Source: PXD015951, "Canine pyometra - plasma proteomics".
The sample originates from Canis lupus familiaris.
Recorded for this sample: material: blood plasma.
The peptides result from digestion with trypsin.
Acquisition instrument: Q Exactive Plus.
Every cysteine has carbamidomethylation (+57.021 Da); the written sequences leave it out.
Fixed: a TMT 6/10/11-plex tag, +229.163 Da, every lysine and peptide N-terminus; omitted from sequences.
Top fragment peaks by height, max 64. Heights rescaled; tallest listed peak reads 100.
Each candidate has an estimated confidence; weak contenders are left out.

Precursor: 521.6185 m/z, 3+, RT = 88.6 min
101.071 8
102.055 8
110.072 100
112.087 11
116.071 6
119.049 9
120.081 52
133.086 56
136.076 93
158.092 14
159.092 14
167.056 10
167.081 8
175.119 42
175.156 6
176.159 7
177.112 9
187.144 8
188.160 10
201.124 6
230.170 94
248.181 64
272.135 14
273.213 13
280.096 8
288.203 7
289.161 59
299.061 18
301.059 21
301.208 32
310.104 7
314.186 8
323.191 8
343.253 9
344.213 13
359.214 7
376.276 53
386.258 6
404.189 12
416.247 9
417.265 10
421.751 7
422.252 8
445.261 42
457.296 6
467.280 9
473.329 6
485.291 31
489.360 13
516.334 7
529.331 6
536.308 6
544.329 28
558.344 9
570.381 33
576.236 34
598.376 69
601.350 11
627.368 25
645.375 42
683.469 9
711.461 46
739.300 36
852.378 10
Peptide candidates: {"APSLLIYGDDNR": "99%"}
PTMs: only the fixed ones | Chemical formula: C66[13C]4H112N17[15N]O22 | Monoisotopic mass: 1561.8303 Da | Precursor mass error: +2.1 ppm | Matched intensity: 46% | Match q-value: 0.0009 | Observed mass: 1561.834 Da | Order taken from the database: P2-S3, G8-D9
What each peak is: immonium R-NH3 at 112.087, immonium Y at 136.076, y1-NH3 at 158.092, y1 at 175.119, cleaved tag at 230.170, y2-NH3 at 272.135, a1 at 273.213, y2 at 289.161, b1 at 301.208, y3 at 404.189, a3 at 457.296, b3-H2O at 467.280, b3 at 485.291, a4 at 570.381, y5 at 576.236, b4 at 598.376, a5 at 683.469, b5 at 711.461, y6 at 739.300, y7 at 852.378